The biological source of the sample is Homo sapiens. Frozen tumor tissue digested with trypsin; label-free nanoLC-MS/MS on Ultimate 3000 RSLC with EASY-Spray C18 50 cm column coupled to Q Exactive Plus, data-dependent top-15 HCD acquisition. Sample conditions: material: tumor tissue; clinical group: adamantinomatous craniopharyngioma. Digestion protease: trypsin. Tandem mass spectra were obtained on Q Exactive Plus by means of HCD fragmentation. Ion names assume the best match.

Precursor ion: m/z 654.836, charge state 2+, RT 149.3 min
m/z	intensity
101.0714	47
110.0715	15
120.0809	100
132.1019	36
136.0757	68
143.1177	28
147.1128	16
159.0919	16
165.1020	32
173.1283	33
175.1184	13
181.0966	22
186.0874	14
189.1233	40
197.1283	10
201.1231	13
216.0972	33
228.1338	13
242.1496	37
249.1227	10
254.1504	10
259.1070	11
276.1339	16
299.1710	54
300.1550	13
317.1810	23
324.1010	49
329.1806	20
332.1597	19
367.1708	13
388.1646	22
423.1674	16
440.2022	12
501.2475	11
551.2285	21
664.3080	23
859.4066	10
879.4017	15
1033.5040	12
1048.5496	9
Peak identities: 132.1019: y1; 189.1233: y2; 317.1810: y3; 324.1010: b2; 423.1674: b3; 551.2285: b4; 664.3080: b5; 879.4017: b7; 299.1710: y3-H2O; 300.1550: y3-NH3; 329.1806: int(QLS); 388.1646: int(C[Carbamidomethyl]VQ); 501.2475: int(C[Carbamidomethyl]VQL); 101.0714: Imm-Q; 136.0757: Imm-Y
Ranked matches:
* YC[Carbamidomethyl]VQLSQIQGL - almost certain, 99%
Theoretical neutral mass: 1307.6544 Da; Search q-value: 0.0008; Source protein: Keratin, type I cytoskeletal 17 (KRT17, Q04695); Location: 335-345; Termini: one end was not made by the enzyme; Order not fixed by the main ion series: Y1-C2, S6-Q7